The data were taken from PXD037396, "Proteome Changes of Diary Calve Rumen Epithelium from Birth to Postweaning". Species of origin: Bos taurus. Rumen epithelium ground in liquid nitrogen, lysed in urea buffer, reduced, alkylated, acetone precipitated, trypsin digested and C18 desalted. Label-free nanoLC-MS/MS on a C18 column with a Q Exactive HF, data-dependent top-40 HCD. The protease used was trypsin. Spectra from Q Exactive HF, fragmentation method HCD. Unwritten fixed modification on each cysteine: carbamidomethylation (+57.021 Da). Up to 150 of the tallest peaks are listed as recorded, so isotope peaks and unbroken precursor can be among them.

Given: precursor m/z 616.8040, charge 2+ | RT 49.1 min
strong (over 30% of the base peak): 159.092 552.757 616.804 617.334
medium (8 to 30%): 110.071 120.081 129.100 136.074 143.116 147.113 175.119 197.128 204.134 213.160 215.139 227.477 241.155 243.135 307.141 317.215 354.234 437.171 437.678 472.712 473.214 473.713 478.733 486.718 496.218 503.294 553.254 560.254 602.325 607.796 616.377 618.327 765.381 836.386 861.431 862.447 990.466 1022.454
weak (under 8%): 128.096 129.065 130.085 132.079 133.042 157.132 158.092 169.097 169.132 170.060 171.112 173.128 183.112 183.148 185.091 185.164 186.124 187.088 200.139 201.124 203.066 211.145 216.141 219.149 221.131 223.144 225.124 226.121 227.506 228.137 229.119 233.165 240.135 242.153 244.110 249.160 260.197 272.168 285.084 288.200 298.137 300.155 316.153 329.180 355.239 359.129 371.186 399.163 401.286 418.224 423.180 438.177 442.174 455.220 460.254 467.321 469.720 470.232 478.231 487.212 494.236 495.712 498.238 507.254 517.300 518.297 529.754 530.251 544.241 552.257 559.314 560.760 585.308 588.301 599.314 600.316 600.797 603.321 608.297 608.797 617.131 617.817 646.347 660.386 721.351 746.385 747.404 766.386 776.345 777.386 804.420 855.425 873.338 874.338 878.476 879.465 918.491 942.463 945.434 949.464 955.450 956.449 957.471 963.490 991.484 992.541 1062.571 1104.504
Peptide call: EIEDGWWLGK
Match confidence: firm
Modifications: none; Precursor error: +5.0 ppm; Residues whose order the peaks leave open: E1-I2, G5-W6
Fragment assignments:
y1-H2O 129.100
y1-NH3 130.085
y1 147.113
immonium W 159.092
y2-H2O 186.124
y2 204.134
a2 215.139
a2 isotope 216.141
b2-H2O 225.124
b2 243.135
y3 317.215
b4 487.212
y4 503.294
prec-H2O^2 607.796
prec-H2O^2 isotope 608.297
prec-H2O^2 2nd isotope 608.797
prec^2 616.804
y6 746.385
y7 861.431
y8 990.466